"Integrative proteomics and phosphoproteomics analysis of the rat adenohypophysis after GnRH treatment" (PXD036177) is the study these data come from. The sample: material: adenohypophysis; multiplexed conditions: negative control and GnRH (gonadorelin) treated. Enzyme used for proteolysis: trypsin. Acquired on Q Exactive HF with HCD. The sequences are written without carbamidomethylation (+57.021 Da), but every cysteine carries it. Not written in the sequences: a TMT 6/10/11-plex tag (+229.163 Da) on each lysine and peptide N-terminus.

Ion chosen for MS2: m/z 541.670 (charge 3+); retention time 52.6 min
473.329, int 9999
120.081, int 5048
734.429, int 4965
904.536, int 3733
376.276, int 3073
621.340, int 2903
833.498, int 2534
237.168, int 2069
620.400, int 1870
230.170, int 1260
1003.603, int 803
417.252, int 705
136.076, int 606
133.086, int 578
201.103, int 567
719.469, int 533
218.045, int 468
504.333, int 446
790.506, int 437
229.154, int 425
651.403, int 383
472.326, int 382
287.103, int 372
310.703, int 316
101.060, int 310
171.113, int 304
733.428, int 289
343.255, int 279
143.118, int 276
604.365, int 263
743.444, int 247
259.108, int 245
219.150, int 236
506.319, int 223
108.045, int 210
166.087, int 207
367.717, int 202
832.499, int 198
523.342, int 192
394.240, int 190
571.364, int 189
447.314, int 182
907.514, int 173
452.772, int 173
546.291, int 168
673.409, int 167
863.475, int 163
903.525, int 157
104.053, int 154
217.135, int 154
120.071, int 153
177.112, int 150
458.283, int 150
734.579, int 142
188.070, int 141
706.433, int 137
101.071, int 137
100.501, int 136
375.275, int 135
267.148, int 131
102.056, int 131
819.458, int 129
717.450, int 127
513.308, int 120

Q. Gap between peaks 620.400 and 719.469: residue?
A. The distance between the peaks is 99.069, which fits the residue mass of valine (V), 99.068.

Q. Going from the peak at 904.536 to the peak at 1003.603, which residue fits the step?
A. The peaks are 99.067 apart, matching valine (V) with residue mass 99.068.

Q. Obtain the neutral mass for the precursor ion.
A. 1621.988 Da, obtained as 3 × (m/z − 1.00728).

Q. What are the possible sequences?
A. LYDIVAVFPK [very strong]

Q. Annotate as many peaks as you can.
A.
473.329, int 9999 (y2)
120.081, int 5048 (immonium F)
734.429, int 4965 (b4)
904.536, int 3733 (b6)
376.276, int 3073 (y1)
621.340, int 2903 (b3)
833.498, int 2534 (b5)
237.168, int 2069 (y2²⁺)
620.400, int 1870 (y3)
230.170, int 1260 (tag ion)
1003.603, int 803 (b7)
417.252, int 705 (internal VAVF)
136.076, int 606 (immonium Y)
133.086, int 578 (?)
201.103, int 567 (?)
719.469, int 533 (y4)
218.045, int 468 (?)
504.333, int 446 (?)
790.506, int 437 (y5)
229.154, int 425 (?)
651.403, int 383 (?)
472.326, int 382 (?)
287.103, int 372 (?)
310.703, int 316 (y3²⁺)
101.060, int 310 (?)
171.113, int 304 (internal VA)
733.428, int 289 (?)
343.255, int 279 (b1)
143.118, int 276 (internal VA-CO)
604.365, int 263 (?)
743.444, int 247 (?)
259.108, int 245 (?)
219.150, int 236 (?)
506.319, int 223 (b2)
108.045, int 210 (?)
166.087, int 207 (?)
367.717, int 202 (?)
832.499, int 198 (?)
523.342, int 192 (?)
394.240, int 190 (?)
571.364, int 189 (?)
447.314, int 182 (?)
907.514, int 173 (?)
452.772, int 173 (?)
546.291, int 168 (?)
673.409, int 167 (?)
863.475, int 163 (?)
903.525, int 157 (?)
104.053, int 154 (?)
217.135, int 154 (?)
120.071, int 153 (?)
177.112, int 150 (?)
458.283, int 150 (?)
734.579, int 142 (?)
188.070, int 141 (?)
706.433, int 137 (a4)
101.071, int 137 (?)
100.501, int 136 (?)
375.275, int 135 (?)
267.148, int 131 (?)
102.056, int 131 (?)
819.458, int 129 (?)
717.450, int 127 (?)
513.308, int 120 (?)

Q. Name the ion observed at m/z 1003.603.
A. The ion b7 gives the peak at m/z 1003.603; it corresponds to the first 7 residues (LYDIVAV), charge 1+.

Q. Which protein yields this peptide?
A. Ribonuclease P/MRP subunit p30 (Rpp30, A0A8I6AG83), residues 99 to 108; number of other genes with the same peptide: 1.

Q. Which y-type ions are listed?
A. y1, y2, y3, y4 and y5.

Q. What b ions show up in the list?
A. b1, b2, b3, b4, b5, b6 and b7.